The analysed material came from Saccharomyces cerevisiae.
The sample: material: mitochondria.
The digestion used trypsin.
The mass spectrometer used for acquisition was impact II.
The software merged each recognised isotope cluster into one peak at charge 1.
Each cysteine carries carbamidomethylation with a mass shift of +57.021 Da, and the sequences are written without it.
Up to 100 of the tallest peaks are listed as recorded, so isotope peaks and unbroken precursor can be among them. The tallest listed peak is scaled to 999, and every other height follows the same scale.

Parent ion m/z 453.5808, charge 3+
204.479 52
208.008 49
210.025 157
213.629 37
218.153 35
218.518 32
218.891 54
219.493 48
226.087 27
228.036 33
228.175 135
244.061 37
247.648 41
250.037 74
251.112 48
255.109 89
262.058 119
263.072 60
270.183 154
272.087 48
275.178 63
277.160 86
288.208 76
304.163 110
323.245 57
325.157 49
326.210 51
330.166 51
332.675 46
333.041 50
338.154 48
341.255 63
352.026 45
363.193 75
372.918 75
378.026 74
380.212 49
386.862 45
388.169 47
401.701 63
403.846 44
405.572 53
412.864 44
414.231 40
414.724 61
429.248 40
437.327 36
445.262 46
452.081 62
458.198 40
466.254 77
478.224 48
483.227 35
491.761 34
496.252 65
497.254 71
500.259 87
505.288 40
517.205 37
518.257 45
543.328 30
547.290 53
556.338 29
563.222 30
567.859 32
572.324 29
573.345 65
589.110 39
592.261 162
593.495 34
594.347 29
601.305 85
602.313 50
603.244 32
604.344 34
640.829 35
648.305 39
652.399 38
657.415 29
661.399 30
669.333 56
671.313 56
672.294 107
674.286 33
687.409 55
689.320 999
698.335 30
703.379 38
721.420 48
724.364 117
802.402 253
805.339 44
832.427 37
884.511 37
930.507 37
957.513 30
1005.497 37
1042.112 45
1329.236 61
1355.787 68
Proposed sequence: DTIVKLPNSSER, probability 99%
Molecular formula: C57H99N17O21 | Error: +0.3 ppm | Share of listed intensity explained: 30% | Backbone bonds with an ion: 7 of 11 | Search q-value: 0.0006 | Protein: Large ribosomal subunit protein uL22m (MRPL22, P53881) | Organism: Saccharomyces cerevisiae | Order taken from the database: D1-I3, E11-R12
Ions assigned: 689.320 y6, 802.402 y7, 592.261 y5, 304.163 y2, 672.294 y6-NH3, 341.255 internal IVK, 401.701 y7 2+, 671.313 y6-H2O, 330.166 b3, 478.224 y4, 652.399 b6-H2O, 930.507 y8